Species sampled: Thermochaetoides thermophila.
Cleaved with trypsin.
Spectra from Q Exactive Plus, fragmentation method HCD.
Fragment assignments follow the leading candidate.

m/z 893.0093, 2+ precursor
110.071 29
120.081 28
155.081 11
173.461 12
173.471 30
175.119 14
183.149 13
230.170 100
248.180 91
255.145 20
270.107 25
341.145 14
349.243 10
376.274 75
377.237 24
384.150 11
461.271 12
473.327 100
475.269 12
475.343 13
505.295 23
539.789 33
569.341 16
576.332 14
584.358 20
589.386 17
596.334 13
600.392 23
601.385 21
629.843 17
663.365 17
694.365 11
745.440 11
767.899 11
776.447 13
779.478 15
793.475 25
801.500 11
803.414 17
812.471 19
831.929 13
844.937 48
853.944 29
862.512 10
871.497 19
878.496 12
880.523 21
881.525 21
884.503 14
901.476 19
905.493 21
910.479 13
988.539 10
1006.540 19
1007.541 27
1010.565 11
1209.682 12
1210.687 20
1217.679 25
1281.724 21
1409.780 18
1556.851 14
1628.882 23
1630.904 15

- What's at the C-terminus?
  It is arginine (R).

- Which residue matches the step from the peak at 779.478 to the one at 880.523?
  The residue matching the gap of 101.045 is threonine (T), residue mass 101.048.

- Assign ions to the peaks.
  175.119 (y1+ +R); 569.341 (y5+); 779.478 (y7+ +PI); 880.523 (y8+ +T); 1209.682 (y11+ +SLE); 377.237 (b1+ +[TMT6plex]-F); 505.295 (b2+ +Q); 576.332 (b3+ +A); 663.365 (b4+ +S); 776.447 (b5+ +L); 905.493 (b6+ +E); 1006.540 (b7+ +T); 255.145 (y2-NH3+); 862.512 (y8-H2O+); 596.334 (y11-H2O++); 349.243 (a1+); 884.503 (prec-NH3++); 120.081 (imm F); 230.170 (whole tag); 881.525 (y8+ 13C)

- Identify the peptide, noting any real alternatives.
  [TMT6plex]-FQASLETPIPSLPR
Reliability: 99%
Also possible: none

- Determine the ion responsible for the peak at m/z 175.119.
  m/z 175.119 is assigned as y1+, that is, the last residue (R), charge 1+.

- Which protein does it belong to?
  Putative transporter protein (CTHT_0004080, G0RZT1, Chaetomium thermophilum), residues 619 to 632.

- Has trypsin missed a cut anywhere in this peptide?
  The peptide contains none.